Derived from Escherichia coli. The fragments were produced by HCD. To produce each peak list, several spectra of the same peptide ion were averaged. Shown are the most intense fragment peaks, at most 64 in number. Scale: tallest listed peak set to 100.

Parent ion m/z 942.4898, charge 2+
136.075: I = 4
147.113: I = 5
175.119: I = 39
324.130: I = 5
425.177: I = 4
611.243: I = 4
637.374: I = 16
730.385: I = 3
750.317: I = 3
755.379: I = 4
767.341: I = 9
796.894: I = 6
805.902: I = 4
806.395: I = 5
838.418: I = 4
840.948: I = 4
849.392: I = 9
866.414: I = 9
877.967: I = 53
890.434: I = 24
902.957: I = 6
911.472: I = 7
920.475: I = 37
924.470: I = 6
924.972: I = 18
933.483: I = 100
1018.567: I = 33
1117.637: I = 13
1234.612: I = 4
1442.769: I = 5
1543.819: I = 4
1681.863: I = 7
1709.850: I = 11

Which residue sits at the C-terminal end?
R (arginine).

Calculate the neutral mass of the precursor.
Applying (m/z − 1.00728) × 2 yields 1882.965 Da.

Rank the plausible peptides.
EGHTGERVPGTIGFATVR - 0.99

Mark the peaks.
933.483 p-H2O 2+
877.967 y17 2+
175.119 y1
1018.567 y10
637.374 y12 2+
1117.637 y11
1709.850 b17
767.341 b7
866.414 b8
849.392 b8-NH3
1681.863 a17
796.894 b16-H2O 2+
806.395 b16 2+ isotope
1442.769 y14-NH3
324.130 b3
1543.819 y15-NH3
1234.612 b12
755.379 b15 2+
838.418 a8
425.177 b4
805.902 b16 2+
611.243 b6
840.948 y16-NH3 2+
750.317 b7-NH3